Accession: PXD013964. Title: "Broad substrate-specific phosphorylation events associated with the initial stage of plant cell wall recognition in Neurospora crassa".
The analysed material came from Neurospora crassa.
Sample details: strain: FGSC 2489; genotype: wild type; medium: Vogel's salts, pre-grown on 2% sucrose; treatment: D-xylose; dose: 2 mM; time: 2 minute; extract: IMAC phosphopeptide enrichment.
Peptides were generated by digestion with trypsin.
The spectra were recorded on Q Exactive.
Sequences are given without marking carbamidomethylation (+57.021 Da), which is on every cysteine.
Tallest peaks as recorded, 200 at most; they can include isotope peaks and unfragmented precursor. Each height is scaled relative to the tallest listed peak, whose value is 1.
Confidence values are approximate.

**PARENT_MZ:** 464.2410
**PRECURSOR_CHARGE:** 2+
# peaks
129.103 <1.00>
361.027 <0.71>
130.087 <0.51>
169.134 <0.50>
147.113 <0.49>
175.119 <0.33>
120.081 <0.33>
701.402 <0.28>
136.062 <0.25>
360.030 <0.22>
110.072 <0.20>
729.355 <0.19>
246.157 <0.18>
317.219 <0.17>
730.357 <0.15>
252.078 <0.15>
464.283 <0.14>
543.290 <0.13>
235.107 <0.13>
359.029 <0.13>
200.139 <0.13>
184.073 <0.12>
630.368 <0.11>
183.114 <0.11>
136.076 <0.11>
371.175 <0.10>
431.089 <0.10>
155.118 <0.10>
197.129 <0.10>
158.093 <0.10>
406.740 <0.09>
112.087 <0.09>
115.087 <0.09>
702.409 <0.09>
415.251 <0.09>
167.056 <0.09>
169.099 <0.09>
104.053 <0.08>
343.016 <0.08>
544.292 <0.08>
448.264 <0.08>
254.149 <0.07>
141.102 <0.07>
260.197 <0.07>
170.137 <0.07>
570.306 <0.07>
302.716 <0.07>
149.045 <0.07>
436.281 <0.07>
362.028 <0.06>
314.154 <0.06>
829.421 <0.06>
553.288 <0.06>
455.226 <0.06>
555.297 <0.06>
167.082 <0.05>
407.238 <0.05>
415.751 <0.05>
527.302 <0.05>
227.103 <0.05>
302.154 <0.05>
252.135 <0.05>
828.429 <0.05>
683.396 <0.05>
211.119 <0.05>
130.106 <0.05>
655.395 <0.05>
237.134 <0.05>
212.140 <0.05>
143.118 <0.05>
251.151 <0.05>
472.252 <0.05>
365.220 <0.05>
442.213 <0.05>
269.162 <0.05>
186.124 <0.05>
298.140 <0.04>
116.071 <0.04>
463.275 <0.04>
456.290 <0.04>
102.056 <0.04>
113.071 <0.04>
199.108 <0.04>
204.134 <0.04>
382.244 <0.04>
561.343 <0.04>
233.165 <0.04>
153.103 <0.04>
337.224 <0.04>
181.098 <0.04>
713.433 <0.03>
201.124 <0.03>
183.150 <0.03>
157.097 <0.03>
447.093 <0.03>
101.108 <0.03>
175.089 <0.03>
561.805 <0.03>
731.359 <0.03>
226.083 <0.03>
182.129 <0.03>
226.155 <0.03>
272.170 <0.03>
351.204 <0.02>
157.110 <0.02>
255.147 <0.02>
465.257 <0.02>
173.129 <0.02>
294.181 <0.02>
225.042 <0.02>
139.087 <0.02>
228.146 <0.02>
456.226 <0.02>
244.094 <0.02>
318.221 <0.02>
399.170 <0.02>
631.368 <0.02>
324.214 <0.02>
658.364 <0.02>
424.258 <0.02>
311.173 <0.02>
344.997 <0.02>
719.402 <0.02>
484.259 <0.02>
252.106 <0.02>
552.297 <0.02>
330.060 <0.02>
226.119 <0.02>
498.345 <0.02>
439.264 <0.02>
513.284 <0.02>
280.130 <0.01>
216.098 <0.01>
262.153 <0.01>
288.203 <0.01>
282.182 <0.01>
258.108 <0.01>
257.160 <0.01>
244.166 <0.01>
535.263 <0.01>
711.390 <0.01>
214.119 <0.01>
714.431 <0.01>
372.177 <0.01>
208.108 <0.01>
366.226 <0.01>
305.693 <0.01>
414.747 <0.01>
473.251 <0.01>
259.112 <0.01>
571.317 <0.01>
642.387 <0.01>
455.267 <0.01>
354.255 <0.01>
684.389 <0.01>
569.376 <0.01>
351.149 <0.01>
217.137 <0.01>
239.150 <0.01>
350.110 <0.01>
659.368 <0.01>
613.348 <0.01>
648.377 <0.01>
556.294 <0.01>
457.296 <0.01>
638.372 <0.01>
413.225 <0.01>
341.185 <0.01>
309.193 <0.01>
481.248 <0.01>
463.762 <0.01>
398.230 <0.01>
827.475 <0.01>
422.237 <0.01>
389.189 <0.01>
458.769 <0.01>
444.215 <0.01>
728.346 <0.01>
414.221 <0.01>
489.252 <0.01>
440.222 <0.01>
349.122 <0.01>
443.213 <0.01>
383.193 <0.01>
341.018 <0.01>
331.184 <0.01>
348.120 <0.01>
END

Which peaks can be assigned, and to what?
147.11 → y1
260.20 → y2
317.22 → y3
448.26 → y4
561.34 → y5
728.35 → y6
200.14 → b2
129.10 → y1-H2O
130.09 → y1-NH3
630.37 → y6-H3PO4
701.40 → y7-H3PO4
351.20 → y7-H3PO4²⁺
182.13 → b2-H2O
183.11 → b2-NH3
269.16 → b3-H3PO4
350.11 → b3-NH3
382.24 → b4-H3PO4
513.28 → b5-H3PO4
570.31 → b6-H3PO4
683.40 → b7-H3PO4
101.11 → a1
415.25 → p-H3PO4²⁺
302.15 → int LMG
104.05 → immonium M
130.11 → y1-H2O isotope
318.22 → y3 isotope
415.75 → p-H3PO4²⁺ isotope
631.37 → y6-H3PO4 isotope
702.41 → y7-H3PO4 isotope

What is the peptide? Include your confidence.
KAS(+79.97)LMGLK [0.99]